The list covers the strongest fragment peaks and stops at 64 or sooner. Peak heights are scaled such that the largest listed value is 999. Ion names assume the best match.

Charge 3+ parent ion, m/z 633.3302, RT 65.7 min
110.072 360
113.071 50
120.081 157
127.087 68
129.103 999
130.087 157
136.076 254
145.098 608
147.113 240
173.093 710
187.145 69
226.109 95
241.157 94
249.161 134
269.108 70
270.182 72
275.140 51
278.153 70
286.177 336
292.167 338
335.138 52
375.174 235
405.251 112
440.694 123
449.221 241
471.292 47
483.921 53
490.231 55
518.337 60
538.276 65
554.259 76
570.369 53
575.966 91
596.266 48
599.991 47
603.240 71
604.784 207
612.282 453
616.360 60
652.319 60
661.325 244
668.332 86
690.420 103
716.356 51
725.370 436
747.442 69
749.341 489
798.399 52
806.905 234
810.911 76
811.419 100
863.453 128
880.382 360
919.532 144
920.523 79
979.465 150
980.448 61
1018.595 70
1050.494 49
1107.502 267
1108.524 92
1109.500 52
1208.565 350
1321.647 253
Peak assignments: 110.072 H immonium | 129.103 y1-H2O | 130.087 y1-NH3 | 136.076 Y immonium | 145.098 a2 | 147.113 y1 | 173.093 b2 | 269.108 int(MH) | 278.153 y2 | 286.177 b3 | 292.167 int(YK) | 335.138 int(YGN) | 375.174 y6^2 | 405.251 int(IYK) | 440.694 y7^2 | 449.221 y4 | 490.231 y8^2 | 518.337 int(IYKL) | 538.276 y14^3 | 554.259 y10^2 | 575.966 y15^3 | 596.266 y11-NH3^2 | 604.784 y11^2 | 612.282 y5 | 652.319 y12-H2O^2 | 661.325 y12^2 | 690.420 b6 | 749.341 y6 | 798.399 y14-NH3^2 | 806.905 y14^2 | 810.911 b15^2 | 811.419 b15^2 13C | 863.453 y15^2 | 880.382 y7 | 919.532 b9 | 979.465 y8 | 1018.595 b10 | 1050.494 y9 | 1107.502 y10 | 1208.565 y11 | 1321.647 y12
Match: TAIYKLTGAVMHYGNMK
Match probability: 0.99
Modifications: none
Calculated mass: 1896.9590 Da
Precursor error: +5.1 ppm
Cleavages seen: 13 of 16
Measured neutral mass: 1896.969 Da

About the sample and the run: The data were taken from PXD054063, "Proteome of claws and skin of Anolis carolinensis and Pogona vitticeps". The study covers Anolis carolinensis and Pogona vitticeps. Recorded for this sample: material: back skin. Proteolysis was carried out with trypsin. Instrument = Orbitrap Exploris 480; fragmentation = HCD.